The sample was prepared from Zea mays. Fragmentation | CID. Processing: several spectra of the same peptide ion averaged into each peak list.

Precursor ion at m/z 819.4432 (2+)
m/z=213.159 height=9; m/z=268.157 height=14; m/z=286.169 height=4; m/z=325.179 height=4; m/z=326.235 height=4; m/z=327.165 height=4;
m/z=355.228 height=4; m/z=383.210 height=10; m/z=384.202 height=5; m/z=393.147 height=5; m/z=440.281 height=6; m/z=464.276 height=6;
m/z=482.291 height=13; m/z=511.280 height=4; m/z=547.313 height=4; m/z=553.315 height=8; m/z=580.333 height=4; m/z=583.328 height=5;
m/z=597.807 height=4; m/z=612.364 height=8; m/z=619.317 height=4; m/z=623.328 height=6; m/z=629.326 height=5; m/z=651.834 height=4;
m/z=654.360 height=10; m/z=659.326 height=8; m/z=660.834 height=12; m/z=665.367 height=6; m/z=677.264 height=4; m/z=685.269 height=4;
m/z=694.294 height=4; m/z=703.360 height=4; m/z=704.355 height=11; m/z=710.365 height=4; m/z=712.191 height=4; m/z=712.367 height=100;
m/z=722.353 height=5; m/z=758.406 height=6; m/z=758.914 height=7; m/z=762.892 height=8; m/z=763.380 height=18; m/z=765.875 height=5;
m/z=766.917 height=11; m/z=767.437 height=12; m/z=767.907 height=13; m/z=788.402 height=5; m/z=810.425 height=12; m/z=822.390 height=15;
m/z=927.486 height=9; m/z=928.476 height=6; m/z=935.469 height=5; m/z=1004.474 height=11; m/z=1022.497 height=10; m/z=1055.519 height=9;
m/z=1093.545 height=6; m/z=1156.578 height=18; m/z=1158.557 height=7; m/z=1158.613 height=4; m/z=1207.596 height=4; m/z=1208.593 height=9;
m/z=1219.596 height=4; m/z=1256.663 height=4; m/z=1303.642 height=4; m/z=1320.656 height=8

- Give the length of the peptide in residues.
  A total of 15 residues.

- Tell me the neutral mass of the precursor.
  1636.872 Da. Working: subtract the proton mass 1.00728 from the m/z, then multiply by 2.

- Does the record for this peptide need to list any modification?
  Yes. The peptide carries the following: carbamidomethylation on C8.

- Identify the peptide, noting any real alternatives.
  1. LTPAVTQC(cam)LTAVAHR | confident, 99%

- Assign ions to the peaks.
  383.210 = y3; 553.315 = y5; 654.360 = y6; 767.437 = y7; 927.486 = y8; 1055.519 = y9; 712.367 = y13²⁺; 762.892 = y14²⁺; 482.291 = b5; 583.328 = b6; 1156.578 = b11; 619.317 = y11-H2O²⁺; 703.360 = y13-H2O²⁺; 464.276 = b5-H2O; 810.425 = p-H2O²⁺; 268.157 = internal PAV; 286.169 = internal LTA; 928.476 = y8 iso1